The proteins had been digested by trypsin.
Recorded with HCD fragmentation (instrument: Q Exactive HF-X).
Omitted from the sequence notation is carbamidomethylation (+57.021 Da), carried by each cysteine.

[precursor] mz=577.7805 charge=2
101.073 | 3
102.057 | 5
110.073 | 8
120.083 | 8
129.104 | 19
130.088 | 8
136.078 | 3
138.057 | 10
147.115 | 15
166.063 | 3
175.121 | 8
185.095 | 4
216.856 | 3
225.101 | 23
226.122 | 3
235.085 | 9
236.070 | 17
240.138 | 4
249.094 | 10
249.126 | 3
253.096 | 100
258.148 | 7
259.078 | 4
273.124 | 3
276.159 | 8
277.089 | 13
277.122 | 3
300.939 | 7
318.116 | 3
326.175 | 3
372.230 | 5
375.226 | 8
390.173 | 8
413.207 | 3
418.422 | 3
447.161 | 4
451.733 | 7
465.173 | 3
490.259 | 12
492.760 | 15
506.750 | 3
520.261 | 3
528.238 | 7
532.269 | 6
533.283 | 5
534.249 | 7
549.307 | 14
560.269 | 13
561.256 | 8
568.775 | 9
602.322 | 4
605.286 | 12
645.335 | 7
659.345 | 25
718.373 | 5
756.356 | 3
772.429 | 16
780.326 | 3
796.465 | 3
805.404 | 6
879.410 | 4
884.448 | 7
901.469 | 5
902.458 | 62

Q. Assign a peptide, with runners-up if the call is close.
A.
  DHPSIN(+0.98)DVEK	0.99

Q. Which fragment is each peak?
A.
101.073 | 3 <unassigned>
102.057 | 5 <imm(E)>
110.073 | 8 <imm(H)>
120.083 | 8 <unassigned>
129.104 | 19 <y1-18>
130.088 | 8 <y1-17>
136.078 | 3 <unassigned>
138.057 | 10 <unassigned>
147.115 | 15 <y1>
166.063 | 3 <unassigned>
175.121 | 8 <unassigned>
185.095 | 4 <internal PS>
216.856 | 3 <unassigned>
225.101 | 23 <a2>
226.122 | 3 <unassigned>
235.085 | 9 <b2-18>
236.070 | 17 <unassigned>
240.138 | 4 <unassigned>
249.094 | 10 <unassigned>
249.126 | 3 <unassigned>
253.096 | 100 <b2>
258.148 | 7 <y2-18>
259.078 | 4 <unassigned>
273.124 | 3 <unassigned>
276.159 | 8 <y2>
277.089 | 13 <unassigned>
277.122 | 3 <unassigned>
300.939 | 7 <unassigned>
318.116 | 3 <unassigned>
326.175 | 3 <unassigned>
372.230 | 5 <unassigned>
375.226 | 8 <y3>
390.173 | 8 <unassigned>
413.207 | 3 <internal PSIN(+0.98)>
418.422 | 3 <unassigned>
447.161 | 4 <unassigned>
451.733 | 7 <y8(2+)>
465.173 | 3 <unassigned>
490.259 | 12 <y4>
492.760 | 15 <unassigned>
506.750 | 3 <unassigned>
520.261 | 3 <y9(2+)>
528.238 | 7 <internal PSIN(+0.98)D>
532.269 | 6 <unassigned>
533.283 | 5 <unassigned>
534.249 | 7 <unassigned>
549.307 | 14 <unassigned>
560.269 | 13 <unassigned>
561.256 | 8 <unassigned>
568.775 | 9 <precursor-18(2+)>
602.322 | 4 <unassigned>
605.286 | 12 <y5>
645.335 | 7 <unassigned>
659.345 | 25 <unassigned>
718.373 | 5 <y6>
756.356 | 3 <unassigned>
772.429 | 16 <unassigned>
780.326 | 3 <b7>
796.465 | 3 <unassigned>
805.404 | 6 <y7>
879.410 | 4 <unassigned>
884.448 | 7 <y8-18>
901.469 | 5 <unassigned>
902.458 | 62 <y8>

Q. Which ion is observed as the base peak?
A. At m/z 253.096 the ion is b2, which denotes the first 2 residues (DH), charge 1+.

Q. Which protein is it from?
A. Ribosome maturation factor RimM (rimM, A0AAW9K891, Carnobacterium maltaromaticum), residues 69 to 78.

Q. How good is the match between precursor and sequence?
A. The m/z calculates to 577.7698, so the error is +18.4 ppm.

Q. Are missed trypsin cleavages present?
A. No.